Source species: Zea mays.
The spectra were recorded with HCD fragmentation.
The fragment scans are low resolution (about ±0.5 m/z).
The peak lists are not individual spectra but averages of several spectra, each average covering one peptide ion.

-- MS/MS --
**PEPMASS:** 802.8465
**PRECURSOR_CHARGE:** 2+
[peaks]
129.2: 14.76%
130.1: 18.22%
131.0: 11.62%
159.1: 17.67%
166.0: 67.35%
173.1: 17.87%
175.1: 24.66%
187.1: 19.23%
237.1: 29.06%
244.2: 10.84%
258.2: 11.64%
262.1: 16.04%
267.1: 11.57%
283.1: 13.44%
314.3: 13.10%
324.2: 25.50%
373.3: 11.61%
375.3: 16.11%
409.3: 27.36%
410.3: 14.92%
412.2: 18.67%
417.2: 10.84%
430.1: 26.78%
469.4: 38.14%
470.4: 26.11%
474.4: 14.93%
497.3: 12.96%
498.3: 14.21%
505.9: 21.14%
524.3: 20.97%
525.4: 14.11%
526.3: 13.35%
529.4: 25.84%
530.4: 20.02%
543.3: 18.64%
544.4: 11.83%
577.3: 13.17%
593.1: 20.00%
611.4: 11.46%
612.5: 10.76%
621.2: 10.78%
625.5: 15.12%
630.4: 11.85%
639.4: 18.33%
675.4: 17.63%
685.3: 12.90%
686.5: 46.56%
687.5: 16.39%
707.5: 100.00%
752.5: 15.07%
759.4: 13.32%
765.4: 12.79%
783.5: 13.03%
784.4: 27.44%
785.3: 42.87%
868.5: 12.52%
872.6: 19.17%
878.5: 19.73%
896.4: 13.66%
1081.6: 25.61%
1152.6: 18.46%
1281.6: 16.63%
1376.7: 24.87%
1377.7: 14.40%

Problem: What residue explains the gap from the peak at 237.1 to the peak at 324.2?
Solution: They sit 87.1 apart, and that matches serine (S) (residue mass 87.0).

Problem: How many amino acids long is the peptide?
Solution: The peptide has 17 residues.

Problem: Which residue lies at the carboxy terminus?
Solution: M, methionine.

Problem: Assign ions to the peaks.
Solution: 166.0 = y1+ +M(ox) | 237.1 = y2+ +A | 324.2 = y3+ +S | 267.1 = b2+ +HE | 639.4 = b6+ | 783.5 = b8+ +GS | 896.4 = b9+ +L | 1152.6 = b13+ | 1281.6 = b14+ +E | 577.3 = y6-H2O+ | 765.4 = b8-H2O+ | 878.5 = b9-H2O+ | 611.4 = a6+ | 868.5 = a9+ | 524.3 = b5+ or y5+ | 1081.6 = y12+ or b12+

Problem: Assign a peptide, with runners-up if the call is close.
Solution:
1. HETGVDGSLGGAAESAM(ox)	very high

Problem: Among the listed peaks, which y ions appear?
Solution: y1, y2 and y3.

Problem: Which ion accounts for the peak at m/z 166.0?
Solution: The ion observed at m/z 166.0 is y1+. It represents the last residue (M), charge 1+.